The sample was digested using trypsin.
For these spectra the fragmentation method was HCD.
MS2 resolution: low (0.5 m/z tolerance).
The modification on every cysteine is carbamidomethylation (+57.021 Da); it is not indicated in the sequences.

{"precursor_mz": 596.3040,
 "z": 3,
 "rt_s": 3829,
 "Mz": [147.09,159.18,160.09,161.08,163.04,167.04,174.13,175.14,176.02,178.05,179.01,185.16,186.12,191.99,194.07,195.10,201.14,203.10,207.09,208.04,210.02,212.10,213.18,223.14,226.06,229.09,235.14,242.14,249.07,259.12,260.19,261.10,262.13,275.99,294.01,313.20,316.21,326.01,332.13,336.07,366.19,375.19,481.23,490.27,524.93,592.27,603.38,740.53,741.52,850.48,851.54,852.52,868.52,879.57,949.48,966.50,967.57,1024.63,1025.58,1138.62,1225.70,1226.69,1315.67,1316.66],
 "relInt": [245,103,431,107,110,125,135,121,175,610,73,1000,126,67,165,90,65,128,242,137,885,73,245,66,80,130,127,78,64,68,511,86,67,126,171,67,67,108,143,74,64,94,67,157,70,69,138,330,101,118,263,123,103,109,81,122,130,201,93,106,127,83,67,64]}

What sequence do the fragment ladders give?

The neutral mass of the precursor (m/z 596.3040, 3+) is 1785.890 Da.

In the y series, reading runs from the C-terminus and begins at water plus a proton (19.018):
y1 147.09: +128.07 = K/Q
y2 260.19: +113.10 = L/I
y3 375.19: +115.00 = D
y4 490.27: +115.08 = D
y5 603.38: +113.11 = L/I
y6 740.53: +137.15 = H
y7 868.52: +127.99 = K/Q
y8 967.57: +99.05 = V
y9 1024.63: +57.06 = G
y10 1138.62: +113.99 = N
y11 1225.70: +87.08 = S
End of the y ladder to MH+: 561.20 = unidentified residues

Combined: (561.20 Da)SNGV(K/Q)HLDDL(K/Q). These steps give only the mass of each gap. Any L could be I.

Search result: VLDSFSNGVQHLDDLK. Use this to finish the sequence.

561.20 = VLDSF (calculated 561.280)
Peptide mass: 1785.890 Da (calculated).

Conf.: confident, 98%
Interpreted peaks:
| m/z | ion |
|---|---|
| 185.16 | a2 |
| 260.19 | y2 |
| 740.53 | y6 |
| 851.54 | y7-NH3 |
| 147.09 | y1 |
| 213.18 | b2 |
| 1024.63 | y9 |
| 490.27 | y4 |
| 603.38 | y5 |
| 967.57 | y8 |
| 1225.70 | y11 |
| 852.52 | y7-NH3 13C |
| 850.48 | y7-H2O |
| 1138.62 | y10 |
| 868.52 | y7 |
| 741.52 | y6 13C |
| 375.19 | y3 |
| 1025.58 | y9 13C |
| 1226.69 | y11 13C |
| 242.14 | y2-H2O |